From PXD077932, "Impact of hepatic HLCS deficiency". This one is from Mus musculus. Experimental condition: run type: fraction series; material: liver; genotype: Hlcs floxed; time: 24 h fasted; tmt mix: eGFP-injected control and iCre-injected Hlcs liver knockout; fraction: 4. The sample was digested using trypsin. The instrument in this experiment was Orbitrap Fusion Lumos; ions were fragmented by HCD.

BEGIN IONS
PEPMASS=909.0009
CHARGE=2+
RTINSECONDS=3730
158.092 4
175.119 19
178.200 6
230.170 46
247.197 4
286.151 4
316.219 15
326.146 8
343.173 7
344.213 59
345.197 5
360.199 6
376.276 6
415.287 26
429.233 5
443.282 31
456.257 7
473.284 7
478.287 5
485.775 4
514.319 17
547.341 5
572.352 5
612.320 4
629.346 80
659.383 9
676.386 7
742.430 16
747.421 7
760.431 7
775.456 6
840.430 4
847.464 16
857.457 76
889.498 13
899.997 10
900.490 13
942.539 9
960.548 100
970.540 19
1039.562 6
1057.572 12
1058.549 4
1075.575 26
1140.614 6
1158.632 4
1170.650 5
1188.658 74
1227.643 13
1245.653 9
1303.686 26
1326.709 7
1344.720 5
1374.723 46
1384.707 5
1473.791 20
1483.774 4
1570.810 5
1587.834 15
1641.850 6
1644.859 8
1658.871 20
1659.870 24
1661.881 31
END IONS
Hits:
1. (tmt)-NVADIDLSTSVLGQR (confidence 99%)
PTMs: a TMT 6/10/11-plex tag on the N-terminus; Chemical formula: C74[13C]4H134N21[15N]O27; Precursor mass error: -1.1 ppm; From protein: 2-Hydroxyacid oxidase 1 (Hao1, Q9WU19); Measured neutral mass: 1815.987 Da; Residues whose order the peaks leave open: G13-Q14
Peak assignments: y1-NH3 at 158.092, y1 at 175.119, cleaved tag at 230.170, y2-NH3 at 286.151, a1 at 316.219, y3-NH3 at 343.173, b1 at 344.213, y3 at 360.199, a2 at 415.287, internal IDLS at 429.233, b2 at 443.282, y4-NH3 at 456.257, y4 at 473.284, b3 at 514.319, y5 at 572.352, b4-NH3 at 612.320, b4 at 629.346, y6 at 659.383, b5 at 742.430, y7 at 760.431, b6-NH3 at 840.430, y8 at 847.464, b6 at 857.457, prec-H2O++ at 899.997, prec-NH3++ at 900.490, y9-H2O at 942.539, y9 at 960.548, b7 at 970.540, b8-H2O at 1039.562, b8 at 1057.572, y10-NH3 at 1058.549, y10 at 1075.575, b9-H2O at 1140.614, y11-H2O at 1170.650, y11 at 1188.658, b10-H2O at 1227.643, b10 at 1245.653, y12 at 1303.686, b11-H2O at 1326.709, b11 at 1344.720, y13 at 1374.723, y14 at 1473.791